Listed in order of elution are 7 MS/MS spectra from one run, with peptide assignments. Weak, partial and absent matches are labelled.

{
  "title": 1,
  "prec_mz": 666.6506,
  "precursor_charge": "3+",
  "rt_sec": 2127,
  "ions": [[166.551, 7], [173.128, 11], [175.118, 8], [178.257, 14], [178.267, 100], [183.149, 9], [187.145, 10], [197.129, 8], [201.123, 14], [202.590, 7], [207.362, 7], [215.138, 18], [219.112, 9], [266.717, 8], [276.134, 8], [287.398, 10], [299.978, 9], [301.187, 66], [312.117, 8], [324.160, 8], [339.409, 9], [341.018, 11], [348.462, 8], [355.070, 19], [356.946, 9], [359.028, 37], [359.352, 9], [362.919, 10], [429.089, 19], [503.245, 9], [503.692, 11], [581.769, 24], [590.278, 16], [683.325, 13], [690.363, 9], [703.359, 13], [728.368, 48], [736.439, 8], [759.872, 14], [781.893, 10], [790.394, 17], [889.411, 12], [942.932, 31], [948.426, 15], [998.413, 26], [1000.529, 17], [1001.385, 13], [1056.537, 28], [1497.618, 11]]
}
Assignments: 173.128 a2+, 201.123 b2+, 301.187 y3+, 503.245 y5+, 590.278 y6+, 703.359 y7+, 790.394 y8+, 942.932 y19++, 998.413 b10+, 1000.529 y10+
Best candidate: ISEDSNHGSAPLSLSSDPGK, 90%
Modified residues: none
Monoisotopic mass: 1996.9338 Da

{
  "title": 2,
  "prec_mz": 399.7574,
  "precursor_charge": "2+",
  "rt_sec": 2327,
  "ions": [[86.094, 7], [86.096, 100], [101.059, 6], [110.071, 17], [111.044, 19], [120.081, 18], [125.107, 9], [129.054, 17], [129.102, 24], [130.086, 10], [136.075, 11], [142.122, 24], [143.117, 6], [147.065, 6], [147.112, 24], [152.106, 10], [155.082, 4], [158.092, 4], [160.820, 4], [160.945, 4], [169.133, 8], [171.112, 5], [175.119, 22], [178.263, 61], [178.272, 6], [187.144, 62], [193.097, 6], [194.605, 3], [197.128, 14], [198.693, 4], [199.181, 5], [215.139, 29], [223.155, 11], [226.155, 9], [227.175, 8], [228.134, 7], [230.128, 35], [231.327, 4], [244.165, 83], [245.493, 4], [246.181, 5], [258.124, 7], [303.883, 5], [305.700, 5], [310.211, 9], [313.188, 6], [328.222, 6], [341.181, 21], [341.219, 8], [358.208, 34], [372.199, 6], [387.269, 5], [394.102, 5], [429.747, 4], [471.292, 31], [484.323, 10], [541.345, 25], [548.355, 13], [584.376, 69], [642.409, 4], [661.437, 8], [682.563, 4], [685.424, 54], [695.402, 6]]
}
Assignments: 86.096 immonium L/I, 129.102 y1-H2O+, 130.086 y1-NH3+, 147.112 y1+, 187.144 a2+, 197.128 b2-H2O+, 199.181 internal-LL-CO, 215.139 b2+, 226.155 y2-H2O+, 227.175 internal-LL, 228.134 internal-LN, 244.165 y2+, 310.211 b3-H2O+, 328.222 b3+, 341.181 y3-NH3+, 341.219 internal-LLN, 358.208 y3+, 471.292 y4+, 584.376 y5+, 685.424 y6+
Best candidate: LTLLNPK, 95%
Modified residues: none
Monoisotopic mass: 797.5011 Da

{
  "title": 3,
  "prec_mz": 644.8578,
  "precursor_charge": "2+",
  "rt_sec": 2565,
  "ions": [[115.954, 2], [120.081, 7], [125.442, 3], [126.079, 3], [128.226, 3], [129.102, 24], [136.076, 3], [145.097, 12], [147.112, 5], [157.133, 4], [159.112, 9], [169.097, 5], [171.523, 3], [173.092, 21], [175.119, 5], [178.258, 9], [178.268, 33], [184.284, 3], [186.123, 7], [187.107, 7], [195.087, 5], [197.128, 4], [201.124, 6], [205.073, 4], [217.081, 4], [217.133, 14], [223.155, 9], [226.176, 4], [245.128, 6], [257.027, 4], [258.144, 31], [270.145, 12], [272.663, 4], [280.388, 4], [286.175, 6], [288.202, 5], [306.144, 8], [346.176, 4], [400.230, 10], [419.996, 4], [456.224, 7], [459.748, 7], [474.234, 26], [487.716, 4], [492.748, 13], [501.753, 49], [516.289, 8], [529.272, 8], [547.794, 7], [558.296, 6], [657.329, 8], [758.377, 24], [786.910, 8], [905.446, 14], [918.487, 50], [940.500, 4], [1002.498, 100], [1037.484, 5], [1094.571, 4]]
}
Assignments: none
Best candidate: no peptide assigned
Several fragments fit a peptide of similar m/z: TAIPFTQEPQR (2+), giving 173.092 b2+, 175.119 y1+, 286.175 b3+, 400.230 y3+, 529.272 y4+, 657.329 y5+, 758.377 y6+, 905.446 y7+, 1002.498 y8+

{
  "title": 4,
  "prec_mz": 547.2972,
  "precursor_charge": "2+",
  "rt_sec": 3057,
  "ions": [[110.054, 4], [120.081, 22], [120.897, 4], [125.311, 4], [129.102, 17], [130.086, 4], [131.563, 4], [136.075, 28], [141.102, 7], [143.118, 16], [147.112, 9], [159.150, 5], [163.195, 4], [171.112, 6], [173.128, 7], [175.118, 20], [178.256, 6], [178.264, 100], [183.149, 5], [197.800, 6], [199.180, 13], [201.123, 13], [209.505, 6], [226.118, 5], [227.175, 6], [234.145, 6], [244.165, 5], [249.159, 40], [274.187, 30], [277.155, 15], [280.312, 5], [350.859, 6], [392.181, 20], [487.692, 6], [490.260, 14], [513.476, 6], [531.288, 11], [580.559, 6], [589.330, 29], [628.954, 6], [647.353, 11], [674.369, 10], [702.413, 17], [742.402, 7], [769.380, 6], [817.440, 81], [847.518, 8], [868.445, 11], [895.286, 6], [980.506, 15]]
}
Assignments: 136.075 immonium Y, 173.128 internal-VT-CO, 175.118 y1+, 201.123 internal-VT, 249.159 a2+, 274.187 y2+, 277.155 b2+, 392.181 b3+, 490.260 y4+, 589.330 y5+, 702.413 y6+, 817.440 y7+, 980.506 y8+
Best candidate: LYDIVTDVR, 99%
Modified residues: none
Monoisotopic mass: 1092.5815 Da

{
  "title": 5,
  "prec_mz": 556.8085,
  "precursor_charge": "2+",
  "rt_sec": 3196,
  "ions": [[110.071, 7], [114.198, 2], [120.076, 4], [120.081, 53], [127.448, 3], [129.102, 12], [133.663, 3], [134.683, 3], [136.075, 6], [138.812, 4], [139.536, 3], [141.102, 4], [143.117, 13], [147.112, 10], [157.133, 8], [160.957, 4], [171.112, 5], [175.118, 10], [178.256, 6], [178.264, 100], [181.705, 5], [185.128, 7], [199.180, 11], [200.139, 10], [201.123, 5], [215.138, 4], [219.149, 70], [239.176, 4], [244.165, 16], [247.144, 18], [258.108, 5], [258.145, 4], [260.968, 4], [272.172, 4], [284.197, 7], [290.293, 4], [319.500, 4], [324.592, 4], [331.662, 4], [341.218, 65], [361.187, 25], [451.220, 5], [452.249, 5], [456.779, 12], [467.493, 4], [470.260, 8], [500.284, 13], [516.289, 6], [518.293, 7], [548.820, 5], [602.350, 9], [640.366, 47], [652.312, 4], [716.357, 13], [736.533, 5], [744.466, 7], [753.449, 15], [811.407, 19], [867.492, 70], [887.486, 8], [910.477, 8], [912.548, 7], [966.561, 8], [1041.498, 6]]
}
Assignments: none
Best candidate: unassigned
Several fragments fit a peptide of similar m/z: FVNLGIEPPK (2+), giving 147.112 y1+, 244.165 y2+, 247.144 b2+, 341.218 y3+, 361.187 b3+, 470.260 y4+, 640.366 y6+, 753.449 y7+, 867.492 y8+, 966.561 y9+

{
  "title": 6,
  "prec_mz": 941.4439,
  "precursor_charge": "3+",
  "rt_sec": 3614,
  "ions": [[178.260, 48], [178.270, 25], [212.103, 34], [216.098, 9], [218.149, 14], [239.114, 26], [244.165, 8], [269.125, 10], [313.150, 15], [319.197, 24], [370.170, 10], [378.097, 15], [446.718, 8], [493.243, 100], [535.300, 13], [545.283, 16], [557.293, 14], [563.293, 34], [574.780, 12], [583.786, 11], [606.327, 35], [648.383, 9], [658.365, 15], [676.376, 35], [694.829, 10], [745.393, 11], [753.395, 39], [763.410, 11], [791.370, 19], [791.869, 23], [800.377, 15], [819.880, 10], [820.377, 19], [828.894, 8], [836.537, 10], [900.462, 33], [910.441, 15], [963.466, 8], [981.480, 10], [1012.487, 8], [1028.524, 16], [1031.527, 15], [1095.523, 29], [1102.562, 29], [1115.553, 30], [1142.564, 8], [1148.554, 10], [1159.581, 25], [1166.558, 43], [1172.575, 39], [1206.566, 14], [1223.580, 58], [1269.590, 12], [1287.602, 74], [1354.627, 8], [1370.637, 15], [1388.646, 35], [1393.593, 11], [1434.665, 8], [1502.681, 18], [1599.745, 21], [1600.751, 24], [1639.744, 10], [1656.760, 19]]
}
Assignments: none
Best candidate: unidentified

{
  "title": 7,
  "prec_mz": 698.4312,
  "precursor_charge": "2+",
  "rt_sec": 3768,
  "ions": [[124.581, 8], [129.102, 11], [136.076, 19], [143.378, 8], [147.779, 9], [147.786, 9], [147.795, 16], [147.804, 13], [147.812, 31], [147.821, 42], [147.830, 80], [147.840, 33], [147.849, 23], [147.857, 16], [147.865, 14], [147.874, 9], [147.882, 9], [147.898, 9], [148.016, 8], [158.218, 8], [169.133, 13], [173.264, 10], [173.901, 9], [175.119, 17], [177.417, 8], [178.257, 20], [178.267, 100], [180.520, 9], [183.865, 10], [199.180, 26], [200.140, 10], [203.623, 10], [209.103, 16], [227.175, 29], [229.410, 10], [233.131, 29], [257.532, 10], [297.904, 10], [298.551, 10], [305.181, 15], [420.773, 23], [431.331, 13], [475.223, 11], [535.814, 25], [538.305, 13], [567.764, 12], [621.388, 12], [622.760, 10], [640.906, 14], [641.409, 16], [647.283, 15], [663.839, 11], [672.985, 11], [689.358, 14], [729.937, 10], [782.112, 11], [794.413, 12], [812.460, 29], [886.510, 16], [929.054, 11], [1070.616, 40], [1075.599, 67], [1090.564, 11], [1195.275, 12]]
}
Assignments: 129.102 y1-H2O+, 199.180 a2+, 227.175 b2+, 535.814 y11++, 1070.616 y11+
Best candidate: LIVPNSTAGLIIGK, 20% or IIVPNSTAGLIIGK, 10%

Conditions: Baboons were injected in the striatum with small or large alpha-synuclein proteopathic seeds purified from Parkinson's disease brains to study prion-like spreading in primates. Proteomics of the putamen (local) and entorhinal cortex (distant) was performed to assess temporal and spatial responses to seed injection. Digested with trypsin. Setup: Orbitrap Fusion Lumos, HCD.